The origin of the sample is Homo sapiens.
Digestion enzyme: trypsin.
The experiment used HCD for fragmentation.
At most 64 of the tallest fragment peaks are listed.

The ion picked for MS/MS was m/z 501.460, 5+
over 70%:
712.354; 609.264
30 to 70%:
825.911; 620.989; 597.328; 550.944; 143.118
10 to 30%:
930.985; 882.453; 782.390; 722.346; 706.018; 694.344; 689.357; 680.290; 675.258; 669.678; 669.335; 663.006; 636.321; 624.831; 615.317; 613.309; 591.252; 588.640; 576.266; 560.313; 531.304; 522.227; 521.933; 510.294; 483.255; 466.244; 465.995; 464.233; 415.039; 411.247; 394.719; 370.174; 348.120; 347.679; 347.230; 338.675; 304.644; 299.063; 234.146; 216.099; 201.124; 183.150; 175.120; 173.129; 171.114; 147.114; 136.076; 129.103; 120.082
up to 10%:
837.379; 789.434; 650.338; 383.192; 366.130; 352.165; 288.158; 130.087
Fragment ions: 143.118 (a2) | 171.114 (b2) | 175.120 (y1) | 352.165 (internal DHV) | 370.174 (internal QGSP) | 411.247 (y3) | 521.933 (y12(3+)) | 550.944 (y13(3+)) | 560.313 (y9(2+)) | 588.640 (y14(3+)) | 620.989 (y15(3+)) | 624.831 (y10(2+)) | 689.357 (y11(2+)) | 782.390 (y12(2+)) | 825.911 (y13(2+)) | 882.453 (y14(2+)) | 930.985 (y15(2+))
Top candidate: GLLSQGSPLSWEETKRHADHVR, probability 90%
Molecular formula: C108H171N35O34
Protein: Glutamate--cysteine ligase catalytic subunit (GCLC, P48506)
Location: 2-23
Organism: Homo sapiens
Observed mass: 2502.264 Da